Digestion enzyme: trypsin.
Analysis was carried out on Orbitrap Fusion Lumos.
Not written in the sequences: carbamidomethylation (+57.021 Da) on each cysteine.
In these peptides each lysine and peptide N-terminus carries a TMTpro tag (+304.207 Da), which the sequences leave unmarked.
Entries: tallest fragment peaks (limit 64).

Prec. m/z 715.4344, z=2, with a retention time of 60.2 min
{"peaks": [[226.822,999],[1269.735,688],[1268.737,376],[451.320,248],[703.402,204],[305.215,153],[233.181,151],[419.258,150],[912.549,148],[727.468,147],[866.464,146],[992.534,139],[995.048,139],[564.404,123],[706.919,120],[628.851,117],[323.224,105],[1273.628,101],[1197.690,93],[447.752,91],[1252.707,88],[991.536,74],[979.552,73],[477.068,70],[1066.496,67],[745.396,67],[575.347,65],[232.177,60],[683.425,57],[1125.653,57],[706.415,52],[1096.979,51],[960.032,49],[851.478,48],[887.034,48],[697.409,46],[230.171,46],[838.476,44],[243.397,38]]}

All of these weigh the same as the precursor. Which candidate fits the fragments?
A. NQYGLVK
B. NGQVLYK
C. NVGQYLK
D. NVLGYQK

Option C.

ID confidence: secure, 99%
Assignments: [(305.215, "whole tag"), (419.258, "b1"), (451.320, "y1"), (564.404, "y2"), (575.347, "b3"), (703.402, "b4"), (706.919, "prec-NH3++"), (727.468, "y3"), (838.476, "a5"), (866.464, "b5"), (912.549, "y5"), (979.552, "b6")]